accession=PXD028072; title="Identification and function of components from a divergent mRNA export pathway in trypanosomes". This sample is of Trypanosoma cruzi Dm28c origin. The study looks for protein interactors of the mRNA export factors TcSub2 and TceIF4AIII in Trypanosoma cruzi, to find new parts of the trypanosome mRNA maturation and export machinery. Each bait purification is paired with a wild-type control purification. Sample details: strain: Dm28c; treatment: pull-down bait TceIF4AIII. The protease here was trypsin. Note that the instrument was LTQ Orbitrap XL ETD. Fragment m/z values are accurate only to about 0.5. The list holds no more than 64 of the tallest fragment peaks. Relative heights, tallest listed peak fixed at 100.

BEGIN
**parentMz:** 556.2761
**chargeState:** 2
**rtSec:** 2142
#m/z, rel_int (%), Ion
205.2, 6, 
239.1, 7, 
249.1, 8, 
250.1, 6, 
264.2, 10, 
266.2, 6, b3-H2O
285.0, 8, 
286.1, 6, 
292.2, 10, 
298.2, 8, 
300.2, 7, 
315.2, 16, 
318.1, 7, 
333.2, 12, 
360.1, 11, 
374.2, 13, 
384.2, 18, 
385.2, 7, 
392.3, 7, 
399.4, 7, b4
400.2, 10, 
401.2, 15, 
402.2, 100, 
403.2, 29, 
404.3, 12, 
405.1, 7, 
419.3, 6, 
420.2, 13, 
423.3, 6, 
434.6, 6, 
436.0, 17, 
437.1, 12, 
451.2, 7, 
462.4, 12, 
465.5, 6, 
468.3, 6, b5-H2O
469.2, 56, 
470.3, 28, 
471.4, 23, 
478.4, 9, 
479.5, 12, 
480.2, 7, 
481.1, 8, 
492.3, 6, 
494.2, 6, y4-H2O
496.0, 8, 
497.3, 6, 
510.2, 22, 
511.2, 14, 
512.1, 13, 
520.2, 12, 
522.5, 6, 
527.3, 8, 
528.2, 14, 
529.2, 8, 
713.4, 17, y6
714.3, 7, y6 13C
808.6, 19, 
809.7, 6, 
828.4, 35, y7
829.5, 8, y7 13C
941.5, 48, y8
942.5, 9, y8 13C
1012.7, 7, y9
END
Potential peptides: {"VALDSNYAMK": "very high, 99%"}
Modified residues: none
Theoretical neutral mass: 1110.5379 Da
Mass error: -0.3 ppm
Explained intensity: 18%
Bonds covered: 4 of 9
Species: Trypanosoma cruzi
Precursor neutral mass: 1110.538 Da
Order not fixed by the main ion series: S5-K10